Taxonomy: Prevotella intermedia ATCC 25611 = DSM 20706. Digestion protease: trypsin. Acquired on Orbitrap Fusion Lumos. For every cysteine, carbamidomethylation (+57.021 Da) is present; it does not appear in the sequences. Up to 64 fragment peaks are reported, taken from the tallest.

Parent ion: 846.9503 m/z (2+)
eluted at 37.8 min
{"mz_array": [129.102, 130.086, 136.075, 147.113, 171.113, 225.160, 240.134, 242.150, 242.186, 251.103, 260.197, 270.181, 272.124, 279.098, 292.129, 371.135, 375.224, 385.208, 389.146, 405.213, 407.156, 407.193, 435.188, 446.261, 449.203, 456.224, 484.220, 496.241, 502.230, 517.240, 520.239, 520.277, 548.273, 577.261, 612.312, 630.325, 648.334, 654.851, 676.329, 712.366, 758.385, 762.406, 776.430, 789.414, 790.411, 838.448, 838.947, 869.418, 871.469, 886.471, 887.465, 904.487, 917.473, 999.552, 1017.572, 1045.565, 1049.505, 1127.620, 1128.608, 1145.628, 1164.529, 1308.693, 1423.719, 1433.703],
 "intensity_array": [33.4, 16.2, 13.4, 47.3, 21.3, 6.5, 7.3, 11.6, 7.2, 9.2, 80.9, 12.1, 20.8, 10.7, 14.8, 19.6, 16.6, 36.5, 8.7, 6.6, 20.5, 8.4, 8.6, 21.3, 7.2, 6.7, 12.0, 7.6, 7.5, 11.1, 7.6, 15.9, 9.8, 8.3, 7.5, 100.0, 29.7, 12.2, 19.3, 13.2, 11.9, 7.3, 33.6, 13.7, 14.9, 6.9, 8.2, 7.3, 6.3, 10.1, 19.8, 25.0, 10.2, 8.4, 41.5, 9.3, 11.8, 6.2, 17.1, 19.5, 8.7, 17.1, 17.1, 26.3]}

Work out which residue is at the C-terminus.
Lysine, symbol K.

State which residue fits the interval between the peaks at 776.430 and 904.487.
The gap is 128.057, which matches glutamine (Q), residue mass 128.059.

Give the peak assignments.
147.113 is y1+; 260.197 is y2+; 375.224 is y3+; 446.261 is y4+; 648.334 is y5+; 776.430 is y6+; 904.487 is y7+; 1017.572 is y8+; 1145.628 is y9+; 1308.693 is y10+; 654.851 is y10++; 1423.719 is y11+; 712.366 is y11++; 790.411 is y13++; 171.113 is b2+; 270.181 is b3+; 385.208 is b4+; 548.273 is b5+; 676.329 is b6+; 789.414 is b7+; 917.473 is b8+; 1045.565 is b9+; 1433.703 is b12+; 129.102 is y1-H2O+; 130.086 is y1-NH3+; 630.325 is y5-H2O+; 886.471 is y7-H2O+; 887.465 is y7-NH3+; 1127.620 is y9-H2O+; 1128.608 is y9-NH3+; 242.186 is a3+; 520.277 is a5+; 242.150 is internal-QL; 251.103 is internal-DY-CO; 272.124 is internal-GVD; 279.098 is internal-DY; 292.129 is internal-YQ; 389.146 is internal-W(+15.99)AD; 405.213 is internal-YQL; 407.156 is internal-DYQ; 435.188 is internal-GVDY; 502.230 is internal-W(+15.99)ADI; 517.240 is internal-KW(+15.99)AD; 520.239 is internal-DYQL; 136.075 is Imm-Y

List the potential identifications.
- LGVDYQLQKW(+15.99)ADIK, probability 0.90

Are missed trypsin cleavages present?
Total missed: 1 (after K9).

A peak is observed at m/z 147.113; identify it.
The identity of the m/z 147.113 peak is y1+: the last residue (K), charge 1+.